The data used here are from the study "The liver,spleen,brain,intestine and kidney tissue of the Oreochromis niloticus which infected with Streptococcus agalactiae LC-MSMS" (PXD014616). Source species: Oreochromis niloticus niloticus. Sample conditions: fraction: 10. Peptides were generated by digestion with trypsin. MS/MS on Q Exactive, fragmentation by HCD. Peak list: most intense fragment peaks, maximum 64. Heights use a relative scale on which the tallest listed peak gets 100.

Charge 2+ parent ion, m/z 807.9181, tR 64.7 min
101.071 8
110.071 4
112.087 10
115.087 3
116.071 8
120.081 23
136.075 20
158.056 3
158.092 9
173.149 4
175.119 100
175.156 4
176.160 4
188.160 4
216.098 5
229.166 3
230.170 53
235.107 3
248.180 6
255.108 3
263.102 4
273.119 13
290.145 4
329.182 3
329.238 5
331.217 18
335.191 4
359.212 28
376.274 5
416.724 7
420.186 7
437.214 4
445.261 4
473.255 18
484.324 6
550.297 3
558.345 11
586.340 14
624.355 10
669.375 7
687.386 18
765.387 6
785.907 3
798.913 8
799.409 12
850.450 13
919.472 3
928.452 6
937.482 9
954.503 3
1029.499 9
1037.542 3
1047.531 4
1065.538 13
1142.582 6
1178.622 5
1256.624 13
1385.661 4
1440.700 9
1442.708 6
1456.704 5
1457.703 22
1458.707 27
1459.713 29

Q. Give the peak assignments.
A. 101.071 (immonium Q), 112.087 (immonium R-NH3), 120.081 (immonium F), 136.075 (immonium Y), 158.092 (y1-NH3), 175.119 (y1), 216.098 (internal-SQ), 230.170 (cleaved tag), 235.107 (internal-FD-CO), 263.102 (internal-FD), 273.119 (y2-NH3), 290.145 (y2), 329.182 (internal-NLT), 331.217 (a1), 359.212 (b1), 420.186 (y3-NH3), 437.214 (y3), 445.261 (a2), 473.255 (b2), 550.297 (y4), 558.345 (a3), 586.340 (b3), 669.375 (b4-H2O), 687.386 (b4), 765.387 (y6), 798.913 (precursor-H2O^2), 799.409 (precursor-NH3^2), 850.450 (b5), 919.472 (b6-H2O), 928.452 (y7), 937.482 (b6), 1029.499 (y8), 1037.542 (a7), 1047.531 (b7-H2O), 1065.538 (b7), 1142.582 (y9), 1178.622 (b8), 1256.624 (y10)

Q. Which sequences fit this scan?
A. [+229.1629]-ENLTYSQLFDR
Probability: 0.99

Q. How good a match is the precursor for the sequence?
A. We calculate m/z 807.9199, so the error is -2.2 ppm.

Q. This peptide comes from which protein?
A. Plectin b (plecb, A0A669E617), residues 4211 to 4221.

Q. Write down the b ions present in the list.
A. b1, b2, b3, b4, b5, b6, b7 and b8.